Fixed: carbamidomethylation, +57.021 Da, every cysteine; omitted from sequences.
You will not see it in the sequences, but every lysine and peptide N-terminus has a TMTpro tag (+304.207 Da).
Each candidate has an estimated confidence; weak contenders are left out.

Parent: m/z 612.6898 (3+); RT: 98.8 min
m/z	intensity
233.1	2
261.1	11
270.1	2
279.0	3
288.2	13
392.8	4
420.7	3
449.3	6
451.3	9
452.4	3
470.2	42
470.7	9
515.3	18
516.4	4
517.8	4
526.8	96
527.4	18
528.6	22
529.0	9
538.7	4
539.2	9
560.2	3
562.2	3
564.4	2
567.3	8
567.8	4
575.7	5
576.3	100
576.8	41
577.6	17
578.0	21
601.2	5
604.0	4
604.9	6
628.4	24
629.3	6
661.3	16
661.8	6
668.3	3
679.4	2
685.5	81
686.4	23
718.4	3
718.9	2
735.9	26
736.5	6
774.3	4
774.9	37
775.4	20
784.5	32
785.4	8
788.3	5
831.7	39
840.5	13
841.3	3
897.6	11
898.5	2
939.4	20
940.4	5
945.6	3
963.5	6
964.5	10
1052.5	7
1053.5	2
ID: AGEYDVLVGINLLR (confidence 99%)
Modified residues: only the fixed ones | Calculated mass: 1835.0477 Da | Intensity explained: 68% | Bond coverage: 10 of 13 | Protein: UvrABC system protein B (uvrB, A0ABY3WVB4) | Species: Streptomyces formicae | Measured neutral mass: 1835.048 Da
Fragment ions:
576.3 → b8(2+)
526.8 → b7(2+)
685.5 → y6
470.2 → b6(2+)
831.7 → b13(2+)
774.9 → b12(2+)
784.5 → y7
628.4 → y5
686.4 → y6 isotope
939.4 → b6
515.3 → y4
661.3 → b10(2+)
840.5 → b5
288.2 → y2
897.6 → y8
785.4 → y7 isotope
567.3 → b8-H2O(2+)
1052.5 → b7
604.9 → b9(2+)
629.3 → y5 isotope
449.3 → y8(2+)
940.4 → b6 isotope
392.8 → y7(2+)
516.4 → y4 isotope
517.8 → b7-H2O(2+)
718.4 → b11(2+)
841.3 → b5 isotope
562.2 → b3
898.5 → y8 isotope
1053.5 → b7 isotope

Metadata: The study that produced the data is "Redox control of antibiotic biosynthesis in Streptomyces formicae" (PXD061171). Organism: Streptomyces formicae. Sample details: material: whole-cell biomass; medium: SFM agar; time: 5 days growth. The protease used was trypsin. Recorded with CID fragmentation (instrument: Orbitrap Eclipse). Fragment tolerance: 0.5 m/z.